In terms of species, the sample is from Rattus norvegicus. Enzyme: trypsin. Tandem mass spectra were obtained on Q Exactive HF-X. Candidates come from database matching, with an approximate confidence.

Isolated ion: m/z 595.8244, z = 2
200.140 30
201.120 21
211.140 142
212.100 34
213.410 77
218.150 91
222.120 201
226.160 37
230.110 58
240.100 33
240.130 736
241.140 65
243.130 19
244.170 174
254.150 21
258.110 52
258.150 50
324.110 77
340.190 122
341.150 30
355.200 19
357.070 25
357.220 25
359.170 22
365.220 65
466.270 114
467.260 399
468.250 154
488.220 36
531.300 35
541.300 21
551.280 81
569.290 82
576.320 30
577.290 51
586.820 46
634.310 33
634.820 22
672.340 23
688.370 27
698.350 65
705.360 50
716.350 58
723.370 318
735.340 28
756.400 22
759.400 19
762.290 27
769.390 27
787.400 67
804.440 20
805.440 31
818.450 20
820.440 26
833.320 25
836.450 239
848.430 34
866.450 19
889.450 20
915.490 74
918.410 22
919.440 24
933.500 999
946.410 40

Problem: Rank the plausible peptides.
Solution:
1) EKPLEQTFAK, 0.99

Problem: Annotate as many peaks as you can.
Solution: 200.140 is y2-H2O; 201.120 is y2-NH3; 218.150 is y2; 240.100 is internal EQ-H2O; 240.130 is b2-H2O; 258.110 is internal EQ; 258.150 is b2; 340.190 is internal PLE; 355.200 is b3; 365.220 is y3; 466.270 is y4; 467.260 is y8++; 468.250 is internal PLEQ; 531.300 is y9++; 576.320 is y5-H2O; 577.290 is y5-NH3; 586.820 is precursor-H2O++; 705.360 is y6-H2O; 723.370 is y6; 818.450 is y7-H2O; 836.450 is y7; 915.490 is y8-H2O; 933.500 is y8

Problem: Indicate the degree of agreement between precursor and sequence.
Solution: m/z (calc) = 595.8244; error = 0.0 ppm.

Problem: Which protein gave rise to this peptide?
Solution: Phosphatidylinositol-3-phosphatase SAC1 (Sacm1l, Q9ES21), residues 314 to 323.

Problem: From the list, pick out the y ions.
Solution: y2, y3, y4, y6, y7, y8 and y9.

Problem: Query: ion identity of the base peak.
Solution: The ion observed at m/z 933.500 is y8. It represents the last 8 residues (PLEQTFAK), charge 1+.